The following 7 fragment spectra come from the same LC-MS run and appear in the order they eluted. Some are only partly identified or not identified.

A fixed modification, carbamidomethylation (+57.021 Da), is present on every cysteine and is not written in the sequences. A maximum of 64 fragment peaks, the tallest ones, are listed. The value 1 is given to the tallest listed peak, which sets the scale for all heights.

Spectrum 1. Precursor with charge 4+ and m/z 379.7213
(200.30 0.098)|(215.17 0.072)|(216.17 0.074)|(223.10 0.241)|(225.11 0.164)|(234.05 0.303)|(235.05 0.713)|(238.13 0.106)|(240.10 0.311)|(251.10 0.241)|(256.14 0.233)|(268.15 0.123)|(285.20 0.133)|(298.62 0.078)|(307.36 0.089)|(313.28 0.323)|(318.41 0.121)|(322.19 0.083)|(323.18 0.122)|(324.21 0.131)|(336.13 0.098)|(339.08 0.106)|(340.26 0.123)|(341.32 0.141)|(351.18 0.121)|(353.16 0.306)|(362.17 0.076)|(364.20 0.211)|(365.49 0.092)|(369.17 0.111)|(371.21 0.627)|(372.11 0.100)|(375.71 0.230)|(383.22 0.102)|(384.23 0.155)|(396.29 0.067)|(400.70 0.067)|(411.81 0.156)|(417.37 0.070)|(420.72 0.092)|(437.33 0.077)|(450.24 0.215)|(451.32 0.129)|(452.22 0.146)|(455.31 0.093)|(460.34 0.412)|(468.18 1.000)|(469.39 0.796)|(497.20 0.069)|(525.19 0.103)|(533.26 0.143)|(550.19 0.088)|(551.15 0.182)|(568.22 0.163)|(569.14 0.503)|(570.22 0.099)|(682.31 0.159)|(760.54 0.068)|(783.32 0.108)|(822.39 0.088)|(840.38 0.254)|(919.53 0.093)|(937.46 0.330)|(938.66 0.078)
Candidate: unassigned

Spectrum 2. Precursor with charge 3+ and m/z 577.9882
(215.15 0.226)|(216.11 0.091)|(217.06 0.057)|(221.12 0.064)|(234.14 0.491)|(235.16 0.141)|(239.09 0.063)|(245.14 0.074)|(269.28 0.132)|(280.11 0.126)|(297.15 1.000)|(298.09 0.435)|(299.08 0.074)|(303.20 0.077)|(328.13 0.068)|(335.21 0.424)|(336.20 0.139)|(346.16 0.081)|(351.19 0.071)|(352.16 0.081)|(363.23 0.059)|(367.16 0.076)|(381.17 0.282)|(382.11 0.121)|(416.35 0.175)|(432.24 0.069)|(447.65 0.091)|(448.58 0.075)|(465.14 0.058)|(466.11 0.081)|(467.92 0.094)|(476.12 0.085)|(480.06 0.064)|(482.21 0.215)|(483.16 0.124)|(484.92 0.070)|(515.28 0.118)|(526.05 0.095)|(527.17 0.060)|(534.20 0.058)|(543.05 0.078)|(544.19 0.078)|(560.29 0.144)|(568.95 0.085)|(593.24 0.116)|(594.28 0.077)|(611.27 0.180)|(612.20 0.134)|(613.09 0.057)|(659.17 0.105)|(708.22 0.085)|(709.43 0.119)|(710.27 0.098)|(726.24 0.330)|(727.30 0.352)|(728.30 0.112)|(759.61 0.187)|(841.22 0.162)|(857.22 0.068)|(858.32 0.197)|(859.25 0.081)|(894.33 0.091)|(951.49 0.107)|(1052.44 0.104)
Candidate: TLVTHQTGPD(-h2o)GQVIKR
Confidence: 80%
Not ruled out: something unlisted (confidence 20%)
Peak assignments: y2 at 303.20; y3 at 416.35; y4 at 515.28; y8 at 894.33; y8 2+ at 447.65; y9 at 951.49; y10 at 1052.44; y14 2+ at 759.61; b2 at 215.15; b13 2+ or y12 2+ at 659.17

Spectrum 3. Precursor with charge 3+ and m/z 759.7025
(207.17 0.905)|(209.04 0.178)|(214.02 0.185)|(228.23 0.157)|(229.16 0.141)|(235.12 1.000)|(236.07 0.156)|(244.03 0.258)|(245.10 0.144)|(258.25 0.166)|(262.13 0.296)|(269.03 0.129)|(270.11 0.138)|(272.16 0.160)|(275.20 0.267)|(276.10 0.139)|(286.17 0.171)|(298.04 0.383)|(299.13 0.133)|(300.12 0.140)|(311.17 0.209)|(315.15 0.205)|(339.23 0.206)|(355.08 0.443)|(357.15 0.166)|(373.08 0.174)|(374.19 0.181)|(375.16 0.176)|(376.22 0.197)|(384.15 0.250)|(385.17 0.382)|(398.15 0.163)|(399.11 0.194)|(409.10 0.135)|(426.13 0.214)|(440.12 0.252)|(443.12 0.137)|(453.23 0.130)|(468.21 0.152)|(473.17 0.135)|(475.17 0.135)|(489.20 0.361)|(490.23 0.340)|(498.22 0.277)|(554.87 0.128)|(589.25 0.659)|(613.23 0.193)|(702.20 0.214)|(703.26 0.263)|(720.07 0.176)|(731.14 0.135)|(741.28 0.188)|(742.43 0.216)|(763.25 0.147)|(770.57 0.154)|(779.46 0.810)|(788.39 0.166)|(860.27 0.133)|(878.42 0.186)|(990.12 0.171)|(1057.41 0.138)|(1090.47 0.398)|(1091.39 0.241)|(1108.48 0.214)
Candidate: YALDGAEPAE(-h2o)GITEDSSNTVKK
Confidence: 35%
Not ruled out: YALDGAEPAEGIT(-h2o)EDSSNTVKK (confidence 25%); YALDGAEPAEGITE(-h2o)DSSNTVKK (confidence 10%); YALDGAEPAEGITED(-h2o)SSNTVKK (confidence 5%); something unlisted (confidence 25%)
Positional isomers that this scan does not fully resolve.
Peak assignments under the best match: y2 at 275.20; y3 at 374.19; y4 at 475.17; y5 at 589.25; y7 at 763.25; y8 at 878.42; y10 at 1108.48; y10 2+ at 554.87; y14 2+ at 731.14; y15 2+ at 779.46; b2 at 235.12; y10-H2O at 1090.47; b7-H2O at 702.20; a2 at 207.17; y10-H2O isotope at 1091.39

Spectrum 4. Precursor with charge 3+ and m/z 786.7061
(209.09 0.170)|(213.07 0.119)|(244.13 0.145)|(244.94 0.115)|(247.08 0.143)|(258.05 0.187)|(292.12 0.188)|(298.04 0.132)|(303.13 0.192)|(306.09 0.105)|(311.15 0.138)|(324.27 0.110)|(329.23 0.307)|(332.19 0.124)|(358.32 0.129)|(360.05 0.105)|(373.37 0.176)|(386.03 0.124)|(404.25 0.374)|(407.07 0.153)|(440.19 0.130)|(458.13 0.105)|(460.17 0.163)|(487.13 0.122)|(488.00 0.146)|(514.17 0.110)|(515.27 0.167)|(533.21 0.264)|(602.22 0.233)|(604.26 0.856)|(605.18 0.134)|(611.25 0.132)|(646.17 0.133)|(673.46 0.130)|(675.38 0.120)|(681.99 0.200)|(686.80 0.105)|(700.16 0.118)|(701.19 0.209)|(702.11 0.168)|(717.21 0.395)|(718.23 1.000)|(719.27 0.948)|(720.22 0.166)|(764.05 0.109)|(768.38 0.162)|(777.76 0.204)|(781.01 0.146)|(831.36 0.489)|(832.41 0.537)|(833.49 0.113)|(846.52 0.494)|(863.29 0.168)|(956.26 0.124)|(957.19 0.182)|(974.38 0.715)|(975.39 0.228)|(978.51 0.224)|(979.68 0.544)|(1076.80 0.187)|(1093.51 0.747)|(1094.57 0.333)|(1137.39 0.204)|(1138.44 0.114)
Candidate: KAEWSDEQYQNFIN(deam)AETKR
Confidence: 90%
Not ruled out: KAEWSDEQYQN(deam)FINAETKR (confidence 5%)
Positional isomers that this scan does not fully resolve.
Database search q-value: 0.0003
Peak assignments under the best match: y2 at 303.13; y3 at 404.25; y4 at 533.21; y5 at 604.26; y6 at 719.27; y7 at 832.41; y9 at 1093.51; y10 2+ at 611.25; b3 at 329.23; b4 2+ at 258.05; b5 at 602.22; b6 at 717.21; b8 at 974.38; b9 at 1137.39; b12 2+ at 764.05; b3-H2O at 311.15; b4 or y4-H2O at 515.27; y5 isotope at 605.18; y6 isotope at 720.22; y7 isotope at 833.49; b8 isotope at 975.39; y9 isotope at 1094.57; b9 isotope at 1138.44

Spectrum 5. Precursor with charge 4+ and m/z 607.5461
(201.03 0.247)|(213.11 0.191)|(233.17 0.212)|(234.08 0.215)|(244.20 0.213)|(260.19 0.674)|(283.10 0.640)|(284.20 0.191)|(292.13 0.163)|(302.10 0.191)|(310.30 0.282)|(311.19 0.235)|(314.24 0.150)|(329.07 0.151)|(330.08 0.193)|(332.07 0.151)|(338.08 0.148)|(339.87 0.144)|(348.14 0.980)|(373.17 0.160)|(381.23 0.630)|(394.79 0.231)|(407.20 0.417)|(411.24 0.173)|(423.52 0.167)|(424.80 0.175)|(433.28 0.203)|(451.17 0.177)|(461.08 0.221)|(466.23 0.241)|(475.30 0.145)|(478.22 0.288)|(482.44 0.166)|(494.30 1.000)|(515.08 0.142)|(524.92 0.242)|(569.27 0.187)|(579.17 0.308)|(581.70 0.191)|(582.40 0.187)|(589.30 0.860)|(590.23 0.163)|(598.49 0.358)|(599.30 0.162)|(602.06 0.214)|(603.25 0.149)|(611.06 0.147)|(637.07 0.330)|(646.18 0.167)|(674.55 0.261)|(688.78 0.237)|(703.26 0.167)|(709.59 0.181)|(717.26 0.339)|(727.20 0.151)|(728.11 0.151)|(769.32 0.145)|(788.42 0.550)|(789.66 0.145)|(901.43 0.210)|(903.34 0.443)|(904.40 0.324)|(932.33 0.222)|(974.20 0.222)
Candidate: KAEWSDEQYQNFINAETK(but)R
Confidence: 70%
Not ruled out: something unlisted (confidence 30%)
Peak assignments: y2 at 373.17; y5 at 674.55; y6 at 788.42; y7 at 901.43; y8 2+ at 524.92; y9 2+ at 581.70; y10 2+ at 646.18; y11 2+ at 727.20; b3 at 329.07; b4 at 515.08; b6 at 717.26; b9 2+ at 569.27

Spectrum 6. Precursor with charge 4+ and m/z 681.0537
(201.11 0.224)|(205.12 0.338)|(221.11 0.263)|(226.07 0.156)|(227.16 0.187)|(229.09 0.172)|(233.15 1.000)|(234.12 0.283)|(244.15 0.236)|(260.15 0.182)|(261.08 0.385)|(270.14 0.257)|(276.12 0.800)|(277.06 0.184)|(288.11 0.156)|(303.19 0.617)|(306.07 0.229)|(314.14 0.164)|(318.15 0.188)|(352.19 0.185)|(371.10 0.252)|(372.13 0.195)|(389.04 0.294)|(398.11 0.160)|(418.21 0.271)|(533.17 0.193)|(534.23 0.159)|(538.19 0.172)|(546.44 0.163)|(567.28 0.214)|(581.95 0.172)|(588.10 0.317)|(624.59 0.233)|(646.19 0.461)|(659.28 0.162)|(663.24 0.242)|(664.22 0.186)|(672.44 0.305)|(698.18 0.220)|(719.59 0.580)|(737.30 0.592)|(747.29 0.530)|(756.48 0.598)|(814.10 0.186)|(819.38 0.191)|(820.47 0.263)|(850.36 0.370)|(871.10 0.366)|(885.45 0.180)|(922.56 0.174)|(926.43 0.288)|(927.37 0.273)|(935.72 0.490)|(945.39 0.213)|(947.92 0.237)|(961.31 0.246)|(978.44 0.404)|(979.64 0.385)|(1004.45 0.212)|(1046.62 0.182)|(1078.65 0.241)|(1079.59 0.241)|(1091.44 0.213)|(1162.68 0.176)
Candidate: IFGFTPTNGMHNIHMNQGN(deam)AM(ox)DTR
Confidence: 10%
Not ruled out: IFGFTPTN(deam)GMHNIHMNQGNAM(ox)DTR (confidence 10%); IFGFTPTNGMHNIHMN(deam)QGNAM(ox)DTR (confidence 10%); IFGFTPTNGMHNIHMNQ(deam)GNAM(ox)DTR (confidence 5%); something unlisted (confidence 65%)
Positional isomers that this scan does not fully resolve.
Peak assignments under the best match: y2 at 276.12; y4 at 538.19; y11 2+ at 646.19; y16 2+ at 922.56; y19 2+ at 1078.65; y19 3+ at 719.59; b2 at 261.08; b3 at 318.15; b6 at 663.24; b12 2+ at 659.28; a2 at 233.15

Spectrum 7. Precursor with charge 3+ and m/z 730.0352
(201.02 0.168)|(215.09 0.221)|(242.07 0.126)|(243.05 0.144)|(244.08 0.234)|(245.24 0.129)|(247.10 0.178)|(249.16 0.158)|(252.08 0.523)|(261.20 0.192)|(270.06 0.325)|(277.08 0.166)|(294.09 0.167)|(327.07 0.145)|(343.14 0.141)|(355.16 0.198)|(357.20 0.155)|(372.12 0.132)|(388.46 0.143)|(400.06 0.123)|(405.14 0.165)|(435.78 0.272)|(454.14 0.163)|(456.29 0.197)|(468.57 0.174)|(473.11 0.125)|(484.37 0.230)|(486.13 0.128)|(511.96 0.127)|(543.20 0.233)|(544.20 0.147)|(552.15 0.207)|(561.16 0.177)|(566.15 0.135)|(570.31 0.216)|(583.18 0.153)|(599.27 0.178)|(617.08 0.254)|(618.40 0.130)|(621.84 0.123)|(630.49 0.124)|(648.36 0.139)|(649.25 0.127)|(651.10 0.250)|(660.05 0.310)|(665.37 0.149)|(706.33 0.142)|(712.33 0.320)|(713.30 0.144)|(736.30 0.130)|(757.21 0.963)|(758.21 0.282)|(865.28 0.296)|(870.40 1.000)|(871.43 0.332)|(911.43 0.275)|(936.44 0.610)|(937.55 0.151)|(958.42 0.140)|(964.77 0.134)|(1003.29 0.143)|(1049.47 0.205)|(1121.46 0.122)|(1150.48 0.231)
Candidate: M(ox)ENGIVD(-h2o)LPATLAEALEEFK
Confidence: 75%
Not ruled out: M(ox)E(-h2o)NGIVDLPATLAEALEEFK (confidence 5%); something unlisted (confidence 20%)
Positional isomers that this scan does not fully resolve.
Peak assignments under the best match: y2 at 294.09; y4 at 552.15; y5 at 665.37; y6 at 736.30; y7 at 865.28; y8 at 936.44; y9 at 1049.47; y10 at 1150.48; b5 at 561.16; b7 at 757.21; b8 at 870.40; b11 2+ at 570.31; y3-H2O at 405.14; b11-H2O at 1121.46; b2 or y2-NH3 at 277.08; y12 2+ or b6 at 660.05; b7 isotope at 758.21; b8 isotope at 871.43; y8 isotope at 937.55

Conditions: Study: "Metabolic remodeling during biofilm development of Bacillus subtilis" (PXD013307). The sample is from Bacillus subtilis subsp. subtilis NCIB 3610 = ATCC 6051 = DSM 10. Sample conditions: strain: NCIB 3610; material: pellicle biofilm cells; time: 28 h. The enzyme used for digestion was trypsin. Ion dissociation was performed by HCD. Expect fragment mass errors of up to 0.5 m/z.